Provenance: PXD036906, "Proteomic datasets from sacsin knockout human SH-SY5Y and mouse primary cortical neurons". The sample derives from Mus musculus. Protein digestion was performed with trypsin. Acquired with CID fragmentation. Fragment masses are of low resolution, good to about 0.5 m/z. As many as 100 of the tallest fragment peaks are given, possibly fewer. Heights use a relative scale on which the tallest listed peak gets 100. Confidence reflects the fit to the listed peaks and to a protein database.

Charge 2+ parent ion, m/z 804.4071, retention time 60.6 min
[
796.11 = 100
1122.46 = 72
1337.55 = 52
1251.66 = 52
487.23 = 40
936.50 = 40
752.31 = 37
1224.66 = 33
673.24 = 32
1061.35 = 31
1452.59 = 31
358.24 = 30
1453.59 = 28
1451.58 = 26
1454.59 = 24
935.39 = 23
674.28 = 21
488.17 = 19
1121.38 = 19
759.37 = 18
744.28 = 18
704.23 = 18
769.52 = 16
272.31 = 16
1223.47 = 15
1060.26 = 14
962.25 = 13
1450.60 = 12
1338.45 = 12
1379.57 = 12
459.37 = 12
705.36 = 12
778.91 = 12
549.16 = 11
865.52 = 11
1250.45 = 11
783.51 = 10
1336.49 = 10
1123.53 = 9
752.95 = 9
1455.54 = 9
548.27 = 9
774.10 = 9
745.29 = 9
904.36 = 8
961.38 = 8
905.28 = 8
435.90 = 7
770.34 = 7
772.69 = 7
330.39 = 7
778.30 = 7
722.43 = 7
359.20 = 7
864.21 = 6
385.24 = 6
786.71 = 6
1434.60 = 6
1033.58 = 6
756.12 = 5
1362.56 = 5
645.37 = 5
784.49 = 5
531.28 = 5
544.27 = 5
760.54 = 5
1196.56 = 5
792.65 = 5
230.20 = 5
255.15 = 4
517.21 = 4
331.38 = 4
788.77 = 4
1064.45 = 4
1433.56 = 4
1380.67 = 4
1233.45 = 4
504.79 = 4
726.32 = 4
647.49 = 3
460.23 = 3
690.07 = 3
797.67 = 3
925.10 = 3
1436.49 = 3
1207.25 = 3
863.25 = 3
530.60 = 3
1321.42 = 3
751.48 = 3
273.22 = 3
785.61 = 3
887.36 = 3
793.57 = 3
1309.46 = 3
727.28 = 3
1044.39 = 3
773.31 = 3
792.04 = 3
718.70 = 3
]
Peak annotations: 487.23 = b2 | 673.24 = b4 | 358.24 = b1 | 935.39 = y8 | 1121.38 = y10 | 744.28 = b5 | 704.23 = y6 | 1223.47 = b9 | 1060.26 = b8 | 1250.45 = y11 | 1336.49 = b10 | 548.27 = y4 | 745.29 = b5 iso1 | 904.36 = b6 | 961.38 = b7 | 359.20 = b1 iso1 | 385.24 = y3 | 531.28 = y4-17 | 544.27 = b3 | 255.15 = y2-17 | 1064.45 = y9 | 1433.56 = b11 | 1233.45 = y11-17 | 726.32 = b5-18 | 887.36 = b6-17
Putative IDs:
1. (+229.16)-QEGEAC(+57.02)GVYIPR (prob. 99%)
Modified residues: a TMT 6/10/11-plex tag on the N-terminus and carbamidomethylation on C6
Precursor mass error: +1.3 ppm
Share of listed intensity explained: 24%
Cleavages seen: 11 of 11
From protein: Insulin-like growth factor-binding protein 2 (Igfbp2, P47877)
Residues: 77-88
Observed mass: 1606.800 Da